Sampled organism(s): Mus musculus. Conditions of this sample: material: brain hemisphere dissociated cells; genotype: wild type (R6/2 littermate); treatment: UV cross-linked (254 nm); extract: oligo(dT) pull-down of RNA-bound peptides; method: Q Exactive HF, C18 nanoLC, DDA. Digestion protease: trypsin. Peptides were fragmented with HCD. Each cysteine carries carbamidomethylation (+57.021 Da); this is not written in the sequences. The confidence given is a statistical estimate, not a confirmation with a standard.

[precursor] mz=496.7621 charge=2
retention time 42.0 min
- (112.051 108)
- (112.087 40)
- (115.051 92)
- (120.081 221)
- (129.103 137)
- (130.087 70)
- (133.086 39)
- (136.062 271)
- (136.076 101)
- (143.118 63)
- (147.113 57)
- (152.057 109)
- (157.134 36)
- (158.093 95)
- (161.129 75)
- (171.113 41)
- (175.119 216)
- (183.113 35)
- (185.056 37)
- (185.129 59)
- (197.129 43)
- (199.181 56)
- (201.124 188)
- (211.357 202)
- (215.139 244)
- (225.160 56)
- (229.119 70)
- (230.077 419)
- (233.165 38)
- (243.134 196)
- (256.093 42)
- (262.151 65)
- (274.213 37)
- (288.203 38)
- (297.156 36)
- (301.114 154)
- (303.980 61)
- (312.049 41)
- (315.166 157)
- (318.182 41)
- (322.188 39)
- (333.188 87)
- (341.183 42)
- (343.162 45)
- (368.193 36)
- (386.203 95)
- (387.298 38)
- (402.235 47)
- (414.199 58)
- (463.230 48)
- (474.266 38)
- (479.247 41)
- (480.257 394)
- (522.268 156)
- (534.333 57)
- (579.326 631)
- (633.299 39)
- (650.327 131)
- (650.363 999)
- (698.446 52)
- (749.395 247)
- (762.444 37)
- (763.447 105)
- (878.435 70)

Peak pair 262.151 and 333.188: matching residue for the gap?
A difference of 71.037 is observed; it matches alanine (A), residue mass 71.037.

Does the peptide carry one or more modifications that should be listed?
The answer is no.

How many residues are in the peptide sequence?
Length: 10 residues.

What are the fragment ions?
175.119 y(1); 262.151 y(2); 333.188 y(3); 480.257 y(4); 579.326 y(5); 650.363 y(6); 763.447 y(7); 115.051 b(2); 230.077 b(3); 343.162 b(4); 414.199 b(5); 158.093 y(1)-NH3; 463.230 y(4)-NH3; 315.166 a(4); 386.203 a(5); 143.118 AV-CO internal; 157.134 IA-CO internal; 171.113 AV internal; 185.129 IA internal; 201.124 DI-CO internal; 229.119 DI internal; 318.182 AVF internal; 112.087 immonium R-NH3; 120.081 immonium F

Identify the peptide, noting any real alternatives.
GGDIAVFASR
Confidence: very strong

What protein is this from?
Prickle planar cell polarity protein 3 (Prickle3, Q80VL3), residues 195 to 204; it is shared, with other genes numbering 1.

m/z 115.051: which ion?
m/z 115.051: b(2), the first 2 residues (GG), charge 1+.

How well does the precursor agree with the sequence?
The error is +1.0 ppm, given a calculated m/z of 496.7616.